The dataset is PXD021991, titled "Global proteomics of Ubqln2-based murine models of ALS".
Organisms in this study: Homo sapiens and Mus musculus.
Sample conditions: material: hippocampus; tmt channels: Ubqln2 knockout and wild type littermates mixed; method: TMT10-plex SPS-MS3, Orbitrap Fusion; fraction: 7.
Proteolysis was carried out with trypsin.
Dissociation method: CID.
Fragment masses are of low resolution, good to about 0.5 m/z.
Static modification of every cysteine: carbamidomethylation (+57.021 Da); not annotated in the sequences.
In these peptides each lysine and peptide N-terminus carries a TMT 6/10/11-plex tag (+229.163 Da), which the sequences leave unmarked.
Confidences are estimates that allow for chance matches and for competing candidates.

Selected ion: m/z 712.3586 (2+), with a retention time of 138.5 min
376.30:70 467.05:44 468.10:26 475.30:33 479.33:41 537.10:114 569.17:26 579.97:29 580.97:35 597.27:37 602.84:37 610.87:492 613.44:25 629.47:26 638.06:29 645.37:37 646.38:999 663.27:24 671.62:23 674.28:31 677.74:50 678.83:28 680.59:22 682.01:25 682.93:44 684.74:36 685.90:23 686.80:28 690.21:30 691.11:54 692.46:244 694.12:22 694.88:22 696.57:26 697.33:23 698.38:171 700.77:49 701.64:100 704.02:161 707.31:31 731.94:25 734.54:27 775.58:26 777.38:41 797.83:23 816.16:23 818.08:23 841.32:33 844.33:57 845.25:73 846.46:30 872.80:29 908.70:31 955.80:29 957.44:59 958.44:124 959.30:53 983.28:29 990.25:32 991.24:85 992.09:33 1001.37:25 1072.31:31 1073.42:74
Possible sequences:
1) AMGNLQIDFAD [weak]
Fragment annotation: {"y4": 467.05, "y6-18": 690.21, "b5-18": 698.38, "b6": 844.33, "b7": 957.44}